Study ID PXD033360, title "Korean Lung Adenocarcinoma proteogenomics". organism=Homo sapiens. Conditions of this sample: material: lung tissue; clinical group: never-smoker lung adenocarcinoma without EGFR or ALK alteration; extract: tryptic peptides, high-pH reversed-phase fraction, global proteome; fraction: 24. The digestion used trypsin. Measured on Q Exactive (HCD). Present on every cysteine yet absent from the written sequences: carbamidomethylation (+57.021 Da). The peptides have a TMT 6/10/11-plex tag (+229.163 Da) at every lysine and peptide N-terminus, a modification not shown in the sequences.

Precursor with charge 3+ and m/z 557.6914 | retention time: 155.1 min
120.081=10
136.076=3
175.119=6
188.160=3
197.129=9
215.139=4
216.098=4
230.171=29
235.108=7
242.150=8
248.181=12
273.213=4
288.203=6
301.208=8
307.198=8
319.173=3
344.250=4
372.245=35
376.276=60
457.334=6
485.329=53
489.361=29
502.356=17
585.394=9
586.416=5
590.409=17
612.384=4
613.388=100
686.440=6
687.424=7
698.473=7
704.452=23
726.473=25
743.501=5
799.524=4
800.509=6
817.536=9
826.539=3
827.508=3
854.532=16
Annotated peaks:
y1 +K: 376.276
y2 +I: 489.361
y3 +T: 590.409
y4 +N: 704.452
y5 +L: 817.536
b1 +A: 301.208
b2 +A: 372.245
b3 +L: 485.329
b4 +Q: 613.388
b5 +L: 726.473
b6 +Q: 854.532
y4-H2O: 686.440
y4-NH3: 687.424
y5-H2O: 799.524
y5-NH3: 800.509
a1: 273.213
a2: 344.250
a3: 457.334
a4: 585.394
a6: 826.539
int. TI-H2O: 197.129
int. TI: 215.139
int. NT: 216.098
int. LQ: 242.150
whole tag: 230.171
Sequence: AALQLQLNTIK
Confidence: secure
Mods: only the fixed ones | Molecular formula: C70[13C]8H137N17[15N]2O20 | Calculated mass: 1670.0496 Da | Precursor mass error: +1.6 ppm | Share of listed intensity explained: 83% | Bonds covered: 10 of 10 | Protein match: Dystonin (DST, Q03001) | Location: 4923-4933